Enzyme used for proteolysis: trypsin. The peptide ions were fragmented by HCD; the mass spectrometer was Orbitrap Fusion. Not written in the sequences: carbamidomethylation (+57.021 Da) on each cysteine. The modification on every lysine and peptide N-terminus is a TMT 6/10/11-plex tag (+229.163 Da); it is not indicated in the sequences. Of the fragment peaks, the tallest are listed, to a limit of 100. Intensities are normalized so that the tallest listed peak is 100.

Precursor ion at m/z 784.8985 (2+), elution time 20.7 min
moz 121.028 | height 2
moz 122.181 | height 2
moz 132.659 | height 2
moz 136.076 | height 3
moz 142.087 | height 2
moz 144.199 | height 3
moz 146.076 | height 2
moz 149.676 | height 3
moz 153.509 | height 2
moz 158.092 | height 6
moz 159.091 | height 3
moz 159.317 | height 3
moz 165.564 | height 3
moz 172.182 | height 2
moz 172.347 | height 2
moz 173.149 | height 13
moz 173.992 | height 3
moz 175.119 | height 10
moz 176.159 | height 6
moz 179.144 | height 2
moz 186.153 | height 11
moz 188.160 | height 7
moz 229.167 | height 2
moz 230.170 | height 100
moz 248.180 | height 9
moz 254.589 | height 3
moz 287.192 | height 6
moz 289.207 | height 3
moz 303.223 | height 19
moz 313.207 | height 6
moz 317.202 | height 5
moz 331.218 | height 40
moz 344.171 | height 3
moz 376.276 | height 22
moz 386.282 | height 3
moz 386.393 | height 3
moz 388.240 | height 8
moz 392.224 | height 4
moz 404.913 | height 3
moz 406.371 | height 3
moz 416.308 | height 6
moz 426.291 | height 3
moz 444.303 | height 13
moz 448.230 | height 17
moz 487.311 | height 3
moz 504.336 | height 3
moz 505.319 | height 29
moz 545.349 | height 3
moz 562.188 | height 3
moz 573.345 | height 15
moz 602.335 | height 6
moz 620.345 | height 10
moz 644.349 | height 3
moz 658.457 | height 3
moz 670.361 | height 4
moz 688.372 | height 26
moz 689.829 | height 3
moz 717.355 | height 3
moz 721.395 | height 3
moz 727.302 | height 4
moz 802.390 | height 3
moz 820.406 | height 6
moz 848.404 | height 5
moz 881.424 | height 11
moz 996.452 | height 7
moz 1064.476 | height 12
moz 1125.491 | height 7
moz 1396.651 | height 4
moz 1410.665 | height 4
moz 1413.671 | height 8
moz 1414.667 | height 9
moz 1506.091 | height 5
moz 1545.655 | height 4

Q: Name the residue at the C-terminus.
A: K, that is, lysine.

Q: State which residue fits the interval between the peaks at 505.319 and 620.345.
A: The gap is 115.026, which matches aspartate (D), residue mass 115.027.

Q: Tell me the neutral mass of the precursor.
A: A neutral mass of 1567.782 Da follows from (m/z − 1.00728) × 2.

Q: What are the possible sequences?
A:
1) TIEDCTDEK | near certain

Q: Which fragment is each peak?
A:
y1	376.276
y2	505.319
y3	620.345
y4	721.395
y5	881.424
y6	996.452
y7	1125.491
b1	331.218
b2	444.303
b3	573.345
b4	688.372
b5	848.404
b7	1064.476
y2-H2O	487.311
y3-H2O	602.335
b2-H2O	426.291
b4-H2O	670.361
a1	303.223
a2	416.308
a3	545.349
a5	820.406
tag ion	230.170

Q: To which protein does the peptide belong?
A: Interleukin-1 receptor-associated kinase 4 (Irak4, A0A8I6G1H3), residues 411 to 419.